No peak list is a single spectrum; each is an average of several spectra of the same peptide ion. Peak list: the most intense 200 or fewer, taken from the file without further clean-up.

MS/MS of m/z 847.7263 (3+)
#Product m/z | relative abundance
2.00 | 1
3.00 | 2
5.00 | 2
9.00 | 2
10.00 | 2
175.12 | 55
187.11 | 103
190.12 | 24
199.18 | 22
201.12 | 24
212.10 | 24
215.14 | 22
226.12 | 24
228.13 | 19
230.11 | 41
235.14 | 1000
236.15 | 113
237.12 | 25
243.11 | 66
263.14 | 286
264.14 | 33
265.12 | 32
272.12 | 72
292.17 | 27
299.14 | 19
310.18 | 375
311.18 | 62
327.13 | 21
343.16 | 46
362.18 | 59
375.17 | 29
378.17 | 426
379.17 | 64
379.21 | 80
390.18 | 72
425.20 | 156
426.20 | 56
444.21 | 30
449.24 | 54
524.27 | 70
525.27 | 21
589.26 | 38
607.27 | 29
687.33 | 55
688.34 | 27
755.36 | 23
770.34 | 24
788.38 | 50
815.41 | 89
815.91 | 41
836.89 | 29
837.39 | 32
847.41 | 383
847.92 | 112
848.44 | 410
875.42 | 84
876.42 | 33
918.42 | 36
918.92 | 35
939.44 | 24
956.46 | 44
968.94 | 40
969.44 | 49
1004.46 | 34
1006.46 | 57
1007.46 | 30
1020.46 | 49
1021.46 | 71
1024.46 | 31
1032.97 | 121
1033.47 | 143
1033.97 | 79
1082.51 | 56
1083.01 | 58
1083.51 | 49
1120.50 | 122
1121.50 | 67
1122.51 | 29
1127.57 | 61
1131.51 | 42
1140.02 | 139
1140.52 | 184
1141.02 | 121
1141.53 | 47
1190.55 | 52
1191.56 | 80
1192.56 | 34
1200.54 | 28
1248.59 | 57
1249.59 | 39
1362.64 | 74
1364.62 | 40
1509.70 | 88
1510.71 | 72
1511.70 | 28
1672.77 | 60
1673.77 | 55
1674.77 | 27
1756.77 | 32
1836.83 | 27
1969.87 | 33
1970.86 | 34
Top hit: YVDVGATYYFNKNMSTYVDYK
Confidence: very strong
Could also be: -
Modifications: none
Chemical formula: C118H165N25O36S
Calculated mass: 2540.1570 Da
Protein: Outer membrane porin C (ompC, P06996)
Species: Escherichia coli
Order taken from the database: Y1-V2, Y20-K21
Peak assignments: 235.14 -> a2, 378.17 -> b3, 310.18 -> y2, 263.14 -> b2, 1140.52 -> y19^2+i, 425.20 -> y3, 1033.47 -> y17^2+i, 1140.02 -> y19^2, 1120.50 -> y9, 1032.97 -> y17^2, 1141.02 -> y19^2+2i, 236.15 -> a2+i, 1509.70 -> y12, 875.42 -> y7, 1033.97 -> y17^2+2i, 1362.64 -> y11, 1510.71 -> y12+i, 272.12 -> DVG internal, 524.27 -> y4, 1121.50 -> y9+i, 379.17 -> b3+i, 311.18 -> y2+i, 1672.77 -> y13, 1083.01 -> y18^2+i, 1006.46 -> y8, 1248.59 -> y10, 1082.51 -> y18^2, 426.20 -> y3+i, 1673.77 -> y13+i, 687.33 -> y5, 788.38 -> y6, 1083.51 -> y18^2+2i, 969.44 -> y15^2+i, 1141.53 -> y19^2+3i, 343.16 -> DVGA internal, 1131.51 -> y19-NH3^2, 230.11 -> GAT internal, 968.94 -> y15^2, 1249.59 -> y10+i, 918.42 -> y14^2, 918.92 -> y14^2+i, 1004.46 -> y16^2, 264.14 -> b2+i, 876.42 -> y7+i, 837.39 -> y13^2+i, 265.12 -> TY internal, 1024.46 -> y17-NH3^2, 1007.46 -> y8+i, 1122.51 -> y9+2i, 836.89 -> y13^2, 1511.70 -> y12+2i, 1836.83 -> b16-H2O, 688.34 -> y5+i, 292.17 -> y2-H2O, 1674.77 -> y13+2i, 237.12 -> TY-CO internal, 212.10 -> GAT-H2O internal, 755.36 -> y12^2, 327.13 -> YY internal, 525.27 -> y4+i, 228.13 -> VGA internal, 299.14 -> YY-CO internal

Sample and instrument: Source organism: Escherichia coli. The fragments were produced by HCD.